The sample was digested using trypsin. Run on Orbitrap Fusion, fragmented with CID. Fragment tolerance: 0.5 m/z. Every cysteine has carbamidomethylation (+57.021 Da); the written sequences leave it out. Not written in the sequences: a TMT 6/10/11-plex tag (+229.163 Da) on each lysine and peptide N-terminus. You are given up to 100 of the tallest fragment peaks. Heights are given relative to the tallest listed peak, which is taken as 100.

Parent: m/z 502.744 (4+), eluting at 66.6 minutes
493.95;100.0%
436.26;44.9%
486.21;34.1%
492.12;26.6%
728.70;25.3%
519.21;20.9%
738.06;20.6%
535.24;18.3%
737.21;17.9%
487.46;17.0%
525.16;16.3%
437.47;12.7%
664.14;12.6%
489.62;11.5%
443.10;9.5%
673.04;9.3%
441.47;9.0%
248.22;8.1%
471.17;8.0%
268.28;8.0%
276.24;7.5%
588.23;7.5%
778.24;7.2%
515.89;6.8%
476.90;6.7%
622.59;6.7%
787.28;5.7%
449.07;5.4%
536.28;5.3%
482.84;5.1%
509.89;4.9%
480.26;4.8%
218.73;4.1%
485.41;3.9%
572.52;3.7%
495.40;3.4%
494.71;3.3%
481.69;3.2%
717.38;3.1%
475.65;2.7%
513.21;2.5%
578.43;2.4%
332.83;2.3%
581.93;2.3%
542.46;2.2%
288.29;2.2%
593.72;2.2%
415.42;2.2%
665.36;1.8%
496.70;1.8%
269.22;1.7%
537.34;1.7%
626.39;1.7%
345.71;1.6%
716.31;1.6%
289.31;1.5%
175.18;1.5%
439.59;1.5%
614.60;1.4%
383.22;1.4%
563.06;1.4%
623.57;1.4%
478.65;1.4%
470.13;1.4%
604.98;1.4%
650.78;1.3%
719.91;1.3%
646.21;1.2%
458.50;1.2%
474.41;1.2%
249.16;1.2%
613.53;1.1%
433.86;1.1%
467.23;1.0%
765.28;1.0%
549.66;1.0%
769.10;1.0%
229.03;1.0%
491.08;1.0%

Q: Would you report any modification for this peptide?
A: Modifications to report: none.

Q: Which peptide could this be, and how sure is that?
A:
  LDHGNFSWGTEVCTR (99%)

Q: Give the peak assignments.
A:
ion	m/z
y3	436.26
y4	535.24
b11^2	737.21
y5 or b10-H2O^2	664.14
b10^2	673.04
y2	276.24
y4 isotope	536.28

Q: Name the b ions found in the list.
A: b10 and b11.